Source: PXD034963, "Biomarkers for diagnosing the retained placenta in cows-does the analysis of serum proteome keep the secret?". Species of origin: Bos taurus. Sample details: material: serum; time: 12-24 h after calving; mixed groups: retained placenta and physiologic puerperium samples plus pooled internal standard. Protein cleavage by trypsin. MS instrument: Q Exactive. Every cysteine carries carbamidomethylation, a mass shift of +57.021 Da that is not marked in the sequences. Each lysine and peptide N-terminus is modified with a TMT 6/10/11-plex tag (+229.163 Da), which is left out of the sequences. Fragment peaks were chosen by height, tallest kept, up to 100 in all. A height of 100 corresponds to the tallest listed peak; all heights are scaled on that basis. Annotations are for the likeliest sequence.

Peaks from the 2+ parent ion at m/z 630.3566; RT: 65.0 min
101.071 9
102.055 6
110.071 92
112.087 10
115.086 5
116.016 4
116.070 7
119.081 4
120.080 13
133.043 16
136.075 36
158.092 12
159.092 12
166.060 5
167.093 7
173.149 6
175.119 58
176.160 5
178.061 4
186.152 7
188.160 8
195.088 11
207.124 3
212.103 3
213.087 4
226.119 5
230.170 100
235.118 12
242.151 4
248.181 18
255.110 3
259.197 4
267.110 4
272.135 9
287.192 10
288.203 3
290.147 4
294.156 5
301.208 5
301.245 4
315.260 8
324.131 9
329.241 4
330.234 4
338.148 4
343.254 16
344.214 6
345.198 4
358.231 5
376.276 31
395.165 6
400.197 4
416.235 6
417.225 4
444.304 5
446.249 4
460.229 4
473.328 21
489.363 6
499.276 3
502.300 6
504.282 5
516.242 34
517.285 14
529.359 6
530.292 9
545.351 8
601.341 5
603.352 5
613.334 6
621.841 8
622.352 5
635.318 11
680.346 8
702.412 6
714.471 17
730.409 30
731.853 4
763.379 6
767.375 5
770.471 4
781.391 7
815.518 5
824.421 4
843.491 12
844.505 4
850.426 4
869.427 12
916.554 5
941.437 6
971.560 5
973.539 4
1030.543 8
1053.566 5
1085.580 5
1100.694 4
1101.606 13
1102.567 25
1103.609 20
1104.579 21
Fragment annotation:
101.071  Imm-Q
112.087  Imm-R-17
158.092  y1-17
159.092  Imm-W
175.119  y1
230.170  intact tag
259.197  a1
272.135  y2-17
287.192  b1
344.214  b2
400.197  y3-17
417.225  y3
502.300  a3
530.292  b3
613.334  b4-18
621.841  precursor-17^2
702.412  a5
730.409  b5
843.491  b6
971.560  b7
973.539  y8
1085.580  b8
Shortlist:
  GGWTVIQNR (confidence 99%)
Modified residues: only the fixed ones; Elemental formula: C53[13C]4H91N16[15N]O15; Precursor mass error: +0.1 ppm; Cleavages seen: 7 of 8; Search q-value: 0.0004; Neutral mass: 1258.699 Da